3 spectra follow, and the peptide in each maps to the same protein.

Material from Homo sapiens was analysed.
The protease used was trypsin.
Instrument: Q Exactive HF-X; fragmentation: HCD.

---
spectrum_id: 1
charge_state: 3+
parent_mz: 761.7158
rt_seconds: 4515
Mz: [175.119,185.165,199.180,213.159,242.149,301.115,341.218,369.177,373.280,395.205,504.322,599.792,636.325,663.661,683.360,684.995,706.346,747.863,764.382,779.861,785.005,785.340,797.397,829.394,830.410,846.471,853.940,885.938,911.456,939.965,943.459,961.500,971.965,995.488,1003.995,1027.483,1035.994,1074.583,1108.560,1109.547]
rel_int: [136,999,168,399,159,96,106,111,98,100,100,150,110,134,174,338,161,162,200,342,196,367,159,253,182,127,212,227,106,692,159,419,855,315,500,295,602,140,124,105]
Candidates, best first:
1) VLQGDLVM(ox)NVYRDGAWGAFR 99%
Fragment matches:
185.165 → a2
971.965 → y17 2+
939.965 → y17-CH4SO 2+
1035.994 → y18 2+
1003.995 → y18-CH4SO 2+
213.159 → b2
779.861 → y13 2+
1027.483 → y18-NH3 2+
829.394 → y14 2+
885.938 → y15 2+
853.940 → y15-CH4SO 2+
764.382 → y7
747.863 → y13-CH4SO 2+
706.346 → y12 2+
797.397 → y14-CH4SO 2+
242.149 → internal LQ
943.459 → y16 2+
599.792 → y10 2+
175.119 → y1
636.325 → y5
911.456 → y16-CH4SO 2+
341.218 → b3
301.115 → internal QGD
Likely interfering peptide: IITHPNFNGNTLDNDIMLIK [z=3] - y3 373.280, y4 504.322, y7 846.471, y8 961.500, y9 1074.583

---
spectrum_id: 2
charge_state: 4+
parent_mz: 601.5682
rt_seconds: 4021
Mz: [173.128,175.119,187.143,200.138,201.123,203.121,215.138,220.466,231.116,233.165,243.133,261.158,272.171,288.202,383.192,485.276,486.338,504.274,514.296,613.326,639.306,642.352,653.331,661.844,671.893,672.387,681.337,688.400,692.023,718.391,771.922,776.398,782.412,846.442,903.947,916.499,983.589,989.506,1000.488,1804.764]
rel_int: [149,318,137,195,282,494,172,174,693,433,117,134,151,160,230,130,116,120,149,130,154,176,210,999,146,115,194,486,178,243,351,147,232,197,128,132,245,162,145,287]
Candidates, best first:
1) MVVPGLDGAQIPRDPSQQELPR 99%
Fragment matches:
661.844 → y11 2+
231.116 → b2
203.121 → a2
175.119 → y1
718.391 → y12 2+
782.412 → y13 2+
383.192 → internal PGLD
653.331 → y11-NH3 2+
846.442 → y15 2+
692.023 → y19 3+
642.352 → y5
215.138 → internal EL-CO
272.171 → y2
514.296 → y4
613.326 → y10 2+
903.947 → y16 2+
243.133 → internal EL

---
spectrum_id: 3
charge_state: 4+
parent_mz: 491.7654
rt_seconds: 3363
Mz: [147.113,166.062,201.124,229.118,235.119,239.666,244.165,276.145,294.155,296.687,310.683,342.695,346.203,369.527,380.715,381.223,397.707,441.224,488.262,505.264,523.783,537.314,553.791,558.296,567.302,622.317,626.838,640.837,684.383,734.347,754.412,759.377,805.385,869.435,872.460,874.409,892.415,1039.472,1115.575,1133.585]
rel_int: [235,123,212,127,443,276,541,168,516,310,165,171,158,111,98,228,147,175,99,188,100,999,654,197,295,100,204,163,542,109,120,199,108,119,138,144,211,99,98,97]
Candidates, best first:
1) LKDLSRFDASFFGVHPK 99%
Fragment matches:
537.314 → y5
684.383 → y6
244.165 → y2
294.155 → internal GVH
235.119 → internal HP
567.302 → b10 2+
147.113 → y1
381.223 → y3
201.124 → internal LS
558.296 → b10-H2O 2+
441.224 → internal FGVH
342.695 → y6 2+
640.837 → b11 2+
229.118 → internal DL
523.783 → b9 2+
488.262 → b8 2+
1115.575 → b10-H2O
1133.585 → b10

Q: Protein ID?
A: Fatty acid synthase (FASN, P49327).